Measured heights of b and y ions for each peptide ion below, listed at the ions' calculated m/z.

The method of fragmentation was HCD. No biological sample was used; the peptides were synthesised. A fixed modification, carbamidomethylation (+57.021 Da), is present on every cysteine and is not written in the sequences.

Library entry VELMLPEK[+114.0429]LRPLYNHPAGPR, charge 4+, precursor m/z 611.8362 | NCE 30
x=175.119 y=10 [y1] | x=229.118 y=310 [b2] | x=249.145 y=30 [y5++] | x=342.202 y=130 [b3] |
x=473.243 y=30 [b4] | x=497.283 y=130 [y5] | x=561.296 y=20 [y10++] | x=587.988 y=10 [y14+++] |
x=620.339 y=1000 [y15+++] | x=634.342 y=10 [y6] | x=639.347 y=20 [y11++] | x=658.034 y=310 [y16+++] |
x=682.372 y=40 [b16+++] | x=695.889 y=50 [y12++] | x=701.714 y=40 [y17+++] | x=739.409 y=40 [y18+++] |
x=816.958 y=50 [y13++] | x=881.479 y=80 [y14++] | x=930.005 y=650 [y15++] | x=986.547 y=120 [y16++] |
x=1052.068 y=30 [y17++] | x=1121.585 y=10 [y10]

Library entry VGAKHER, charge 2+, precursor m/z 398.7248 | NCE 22
x=157.097 y=110 [b2] | x=175.119 y=170 [y1] | x=228.134 y=50 [b3] | x=285.161 y=90 [y4++] |
x=304.162 y=80 [y2] | x=320.680 y=250 [y5++] | x=349.191 y=1000 [y6++] | x=356.229 y=40 [b4] |
x=441.220 y=460 [y3] | x=569.315 y=140 [y4] | x=622.331 y=130 [b6] | x=640.353 y=110 [y5] |
x=697.374 y=240 [y6]

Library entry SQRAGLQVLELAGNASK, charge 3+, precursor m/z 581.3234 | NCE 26
x=147.113 y=30 [y1] | x=216.098 y=10 [b2] | x=234.145 y=80 [y2] | x=305.182 y=50 [y3] |
x=307.174 y=20 [b6++] | x=330.687 y=60 [y7++] | x=371.204 y=420 [b7++] | x=372.199 y=40 [b3] |
x=419.225 y=50 [y4] | x=420.738 y=700 [b8++] | x=443.236 y=30 [b4] | x=451.751 y=90 [y9++] |
x=476.246 y=760 [y5] | x=477.280 y=300 [b9++] | x=500.258 y=30 [b5] | x=501.285 y=20 [y10++] |
x=541.801 y=540 [b10++] | x=547.283 y=800 [y6] | x=598.343 y=140 [b11++] | x=613.342 y=130 [b6] |
x=633.862 y=50 [b12++] | x=660.367 y=740 [y7] | x=662.373 y=30 [b13++] | x=741.400 y=510 [b7] |
x=754.913 y=50 [b15++] | x=789.410 y=1000 [y8] | x=840.469 y=730 [b8] | x=902.494 y=470 [y9] |
x=953.553 y=130 [b9] | x=1001.563 y=130 [y10] | x=1082.595 y=170 [b10]

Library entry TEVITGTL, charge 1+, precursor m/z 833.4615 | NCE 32
x=231.098 y=900 [b2] | x=233.150 y=60 [y2] | x=290.171 y=40 [y3] | x=330.166 y=1000 [b3] |
x=391.219 y=60 [y4] | x=443.250 y=140 [b4] | x=504.303 y=50 [y5] | x=544.298 y=70 [b5] |
x=601.319 y=30 [b6] | x=702.367 y=20 [b7]

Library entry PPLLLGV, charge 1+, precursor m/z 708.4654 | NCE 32
x=195.113 y=70 [b2] | x=288.192 y=40 [y3] | x=308.197 y=530 [b3] | x=401.276 y=30 [y4] |
x=421.281 y=1000 [b4] | x=514.360 y=10 [y5] | x=534.365 y=670 [b5] | x=591.386 y=140 [b6] |
x=611.413 y=220 [y6]

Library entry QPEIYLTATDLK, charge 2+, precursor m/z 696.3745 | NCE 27
x=147.113 y=161 [y1] | x=260.197 y=323 [y2] | x=375.224 y=65 [y3] | x=476.271 y=65 [y4] |
x=547.309 y=226 [y5] | x=632.345 y=65 [y11++] | x=648.356 y=613 [y6] | x=761.440 y=774 [y7] |
x=924.504 y=1000 [y8] | x=1037.588 y=129 [y9] | x=1166.630 y=161 [y10]